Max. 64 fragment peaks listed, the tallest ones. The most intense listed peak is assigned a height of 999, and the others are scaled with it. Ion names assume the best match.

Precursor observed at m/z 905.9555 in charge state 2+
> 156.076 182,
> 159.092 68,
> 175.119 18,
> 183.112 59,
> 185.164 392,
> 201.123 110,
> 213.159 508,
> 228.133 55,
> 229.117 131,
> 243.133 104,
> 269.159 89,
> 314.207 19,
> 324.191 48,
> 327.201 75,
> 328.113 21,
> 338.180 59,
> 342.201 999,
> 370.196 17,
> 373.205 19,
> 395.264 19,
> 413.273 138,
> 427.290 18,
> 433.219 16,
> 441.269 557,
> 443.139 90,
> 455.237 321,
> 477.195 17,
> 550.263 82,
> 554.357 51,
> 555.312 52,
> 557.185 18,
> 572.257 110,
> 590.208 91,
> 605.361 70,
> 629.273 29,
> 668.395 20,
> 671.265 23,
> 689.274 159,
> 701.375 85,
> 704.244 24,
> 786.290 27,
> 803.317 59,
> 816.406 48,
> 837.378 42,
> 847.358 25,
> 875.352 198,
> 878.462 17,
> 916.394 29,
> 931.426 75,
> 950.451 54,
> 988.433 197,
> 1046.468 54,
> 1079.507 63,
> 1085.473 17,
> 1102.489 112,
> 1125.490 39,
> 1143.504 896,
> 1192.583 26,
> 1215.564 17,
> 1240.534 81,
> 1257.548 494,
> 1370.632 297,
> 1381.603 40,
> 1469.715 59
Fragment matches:
y1+ +H 156.08
y2+ +I 269.16
y3+ +W 455.24
y5+ +FV 701.38
y6+ +D 816.41
y7+ +D 931.43
y9+ +PD 1143.50
y9++ 572.26
y10+ +N 1257.55
y10++ 629.27
y11+ +I 1370.63
b2+ +VI 213.16
b3+ +E 342.20
b4+ +V 441.27
b5+ +I 554.36
b6+ +N 668.40
y9-H2O+ 1125.49
b3-H2O+ 324.19
a2+ 185.16
a3+ 314.21
a4+ 413.27
int EV-CO 201.12
int IN 228.13
int EV 229.12
int IE 243.13
int VIN 327.20
int PDD 328.11
int FVW 433.22
int PDDD 443.14
int DDFV 477.20
int PDDDF 590.21
int PDDDFV 689.27
imm W 159.09
Suggested sequence: VIEVINPDDDFVWIH (prob. 99%)
Modified residues: none; Precursor mass error: +1.5 ppm; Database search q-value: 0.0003; From protein: Probable alpha,alpha-trehalose-phosphate synthase [UDP-forming] 7 (TPS7, Q9LMI0); Measured neutral mass: 1809.896 Da; Peptide ends: one end was not made by the enzyme; Stretches of unproven order: V1-I2, P7-D8, F11-V12

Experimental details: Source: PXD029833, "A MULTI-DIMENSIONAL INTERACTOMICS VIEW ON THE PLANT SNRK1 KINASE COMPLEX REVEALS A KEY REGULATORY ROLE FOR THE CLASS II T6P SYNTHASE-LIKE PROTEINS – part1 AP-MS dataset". The analysed material came from Arabidopsis thaliana. The peptides result from digestion with trypsin.